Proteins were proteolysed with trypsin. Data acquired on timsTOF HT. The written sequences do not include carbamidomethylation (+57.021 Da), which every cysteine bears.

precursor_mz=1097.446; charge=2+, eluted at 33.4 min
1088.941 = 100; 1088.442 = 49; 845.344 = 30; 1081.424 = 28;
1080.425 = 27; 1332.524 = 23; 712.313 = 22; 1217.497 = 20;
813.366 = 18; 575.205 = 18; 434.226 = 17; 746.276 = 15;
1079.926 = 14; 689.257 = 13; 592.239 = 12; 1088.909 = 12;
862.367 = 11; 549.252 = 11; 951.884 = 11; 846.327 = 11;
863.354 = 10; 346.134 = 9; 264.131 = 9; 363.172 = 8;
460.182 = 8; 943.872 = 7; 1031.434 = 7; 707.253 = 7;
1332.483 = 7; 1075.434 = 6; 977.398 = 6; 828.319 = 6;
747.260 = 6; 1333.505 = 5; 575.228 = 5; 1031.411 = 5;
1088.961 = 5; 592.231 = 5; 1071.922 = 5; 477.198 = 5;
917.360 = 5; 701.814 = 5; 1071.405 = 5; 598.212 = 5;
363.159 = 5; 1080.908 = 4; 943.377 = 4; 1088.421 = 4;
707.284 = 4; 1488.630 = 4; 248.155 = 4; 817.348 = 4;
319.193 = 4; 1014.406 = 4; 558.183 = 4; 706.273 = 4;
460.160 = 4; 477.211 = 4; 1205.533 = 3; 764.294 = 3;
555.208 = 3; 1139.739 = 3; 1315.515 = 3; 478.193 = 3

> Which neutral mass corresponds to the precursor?
Take the m/z, subtract 1.00728, multiply what remains by 2, and you get 2192.877 Da.

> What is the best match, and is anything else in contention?
1. QYANDNGVDGEW[+31.9898]TYDDATK [90%]

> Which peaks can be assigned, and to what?
1088.941 precursor-NH3(2+)
1088.442 precursor-H2O(2+)
845.344 b(8)-NH3
1332.524 y(11)
712.313 y(6)
1217.497 y(10)
813.366 y(7)
575.205 b(5)-NH3
434.226 y(4)
746.276 b(7)-NH3
689.257 b(6)-NH3
592.239 b(5)
862.367 b(8)
549.252 y(5)
951.884 y(17)(2+)
346.134 b(3)-NH3
264.131 a(2)
363.172 b(3)
460.182 b(4)-NH3
943.872 y(17)-NH3(2+) isotope
1031.434 y(8)
977.398 b(9)
598.212 int W[+31.9898]TYD
943.377 y(17)-NH3(2+)
707.284 y(12)-H2O(2+)
1488.630 y(13)
319.193 y(3)
1014.406 y(8)-NH3
706.273 b(6)
477.211 b(4)
1315.515 y(11)-NH3